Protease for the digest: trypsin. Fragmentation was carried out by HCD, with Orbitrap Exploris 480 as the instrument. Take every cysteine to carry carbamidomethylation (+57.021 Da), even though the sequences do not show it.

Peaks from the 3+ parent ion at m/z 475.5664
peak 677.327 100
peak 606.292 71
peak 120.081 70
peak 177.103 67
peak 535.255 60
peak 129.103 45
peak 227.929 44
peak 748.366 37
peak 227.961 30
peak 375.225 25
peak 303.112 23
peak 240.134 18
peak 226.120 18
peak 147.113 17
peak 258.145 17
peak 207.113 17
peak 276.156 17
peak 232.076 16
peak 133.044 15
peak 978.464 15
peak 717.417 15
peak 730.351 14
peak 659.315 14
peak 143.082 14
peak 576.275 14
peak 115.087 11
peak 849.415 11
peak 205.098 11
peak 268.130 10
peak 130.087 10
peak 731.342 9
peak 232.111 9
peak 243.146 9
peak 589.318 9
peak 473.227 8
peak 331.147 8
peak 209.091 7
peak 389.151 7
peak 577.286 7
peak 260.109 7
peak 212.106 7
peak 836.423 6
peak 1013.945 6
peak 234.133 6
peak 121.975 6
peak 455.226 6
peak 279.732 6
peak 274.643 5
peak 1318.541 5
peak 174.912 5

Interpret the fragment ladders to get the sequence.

Charge 3+ and m/z 475.5664 put the neutral mass of the precursor at 1423.677 Da.

Take water plus a proton (19.018) as the start and read the y series from the C-terminus:
y1 147.113: +128.095 = K
y2 276.156: +129.043 = E
y3 375.225: +99.069 = V
y4 535.255: +160.030 = C(+57.02)
y5 606.292: +71.037 = A
y(n) 849.415: +243.123 = a gap consistent with D + K, or R + S
y(n) 978.464: +129.049 = E
Last y ion to whole peptide (MH+): 446.22 = residues left unassigned

b series (read from the N-terminus; start 1.007, a proton):
b2 205.098: +204.091 = a gap consistent with F + G
b(n) 576.275: +371.177 = residues left unassigned
b(n) 677.327: +101.052 = T
b(n) 748.366: +71.039 = A

Joining the ladders at b 205.098 and y 978.464: 242.13 = a gap consistent with E + L/I, or K + N
Joining the ladders at b 748.366 and y 606.292: 71.03 = A

Together the steps give (204.091 Da)(242.13 Da)ETAAACVEK, with each open stretch written as its mass.

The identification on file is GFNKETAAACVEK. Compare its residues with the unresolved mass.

204.091 Da is GF, whose residues add up to 204.090.
242.13 Da is NK, whose residues add up to 242.138.
Total: 1423.677 Da calculated, 1423.677 Da from the precursor.

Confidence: high
Peaks accounted for: y1 147.113, y2 276.156, y3 375.225, y4 535.255, y4(2+) 268.130, y5 606.292, y8 849.415, y9 978.464, b2 205.098, b5 576.275, b6 677.327, b7 748.366, y1-H2O 129.103, y1-NH3 130.087, y2-H2O 258.145, b6-H2O 659.315, b7-H2O 730.351, b7-NH3 731.342, a2 177.103, internal AA-CO 115.087, internal AA 143.082, internal AC 232.076, internal CV-CO 232.111, internal NK 243.146, internal CV 260.109, internal AAC 303.112, internal ACV 331.147, internal CVE 389.151, F immonium 120.081, C(cam) immonium 133.044